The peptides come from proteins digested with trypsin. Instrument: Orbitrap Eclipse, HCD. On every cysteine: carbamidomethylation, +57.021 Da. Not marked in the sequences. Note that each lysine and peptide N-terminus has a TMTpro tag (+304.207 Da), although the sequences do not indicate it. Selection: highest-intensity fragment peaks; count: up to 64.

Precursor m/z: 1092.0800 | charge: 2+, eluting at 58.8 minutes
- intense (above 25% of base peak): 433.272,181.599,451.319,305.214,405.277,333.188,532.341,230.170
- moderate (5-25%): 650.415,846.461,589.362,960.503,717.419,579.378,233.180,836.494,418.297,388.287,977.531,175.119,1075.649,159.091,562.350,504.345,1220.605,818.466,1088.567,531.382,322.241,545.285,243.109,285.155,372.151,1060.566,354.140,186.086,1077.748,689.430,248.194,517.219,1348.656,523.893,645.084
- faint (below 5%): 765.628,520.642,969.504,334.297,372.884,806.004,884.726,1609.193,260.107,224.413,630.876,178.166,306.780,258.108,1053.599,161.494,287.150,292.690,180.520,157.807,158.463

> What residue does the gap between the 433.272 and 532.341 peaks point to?
Between the peaks lies a gap of 99.069, matching valine (V), for which the residue mass is 99.068.

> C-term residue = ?
That is lysine (K).

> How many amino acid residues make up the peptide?
It has 13 residues.

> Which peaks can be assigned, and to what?
imm W 159.091
int. GQ 186.086
int. NQ 243.109
int. QE 258.108
int. QM 260.107
int. VGQ 285.155
cleaved tag 305.214
int. QEN-H2O 354.140
int. QEN 372.151
a1 405.277
b1 433.272
y1 451.319
a2 504.345
int. MQWA 517.219
b2 532.341
y2-NH3 562.350
y2 579.378
b3 589.362
y3 650.415
a4 689.430
b4 717.419
a5 818.466
y4 836.494
b5 846.461
b6 960.503
a7 1060.566
b7 1088.567

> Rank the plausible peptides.
QVGQENQMQWAQK - near certain, 99%

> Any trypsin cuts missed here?
No missed sites.